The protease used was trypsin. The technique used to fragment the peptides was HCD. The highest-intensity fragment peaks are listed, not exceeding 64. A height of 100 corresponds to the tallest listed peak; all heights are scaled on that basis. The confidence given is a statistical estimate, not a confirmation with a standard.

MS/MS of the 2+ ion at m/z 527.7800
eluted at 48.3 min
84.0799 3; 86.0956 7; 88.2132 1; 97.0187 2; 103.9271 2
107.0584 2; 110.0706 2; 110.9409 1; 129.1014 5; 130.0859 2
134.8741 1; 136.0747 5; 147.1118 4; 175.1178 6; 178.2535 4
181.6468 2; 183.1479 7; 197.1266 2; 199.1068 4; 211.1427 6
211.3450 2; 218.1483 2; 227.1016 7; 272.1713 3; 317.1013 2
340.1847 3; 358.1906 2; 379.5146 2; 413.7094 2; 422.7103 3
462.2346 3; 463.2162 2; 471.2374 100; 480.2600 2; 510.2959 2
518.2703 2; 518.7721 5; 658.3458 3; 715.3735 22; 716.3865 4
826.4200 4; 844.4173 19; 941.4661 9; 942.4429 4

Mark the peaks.
175.1178 y1
272.1713 y2
658.3458 y5
715.3735 y6
358.1906 y6^2
844.4173 y7
422.7103 y7^2
941.4661 y8
471.2374 y8^2
211.1427 b2
340.1847 b3
413.7094 y7-18^2
462.2346 y8-18^2
183.1479 a2
518.7721 precursor-18^2
199.1068 internal PE-28
227.1016 internal PE
84.0799 imm(K-17)
86.0956 imm(L/I)

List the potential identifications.
LPEGEEKPR (prob. 99%)

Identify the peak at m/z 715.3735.
The annotation at m/z 715.3735 is y6, which stands for the last 6 residues (GEEKPR), charge 1+.

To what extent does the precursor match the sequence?
With a calculated m/z of 527.7800, the error comes to 0.0 ppm.

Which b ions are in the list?
b2 and b3.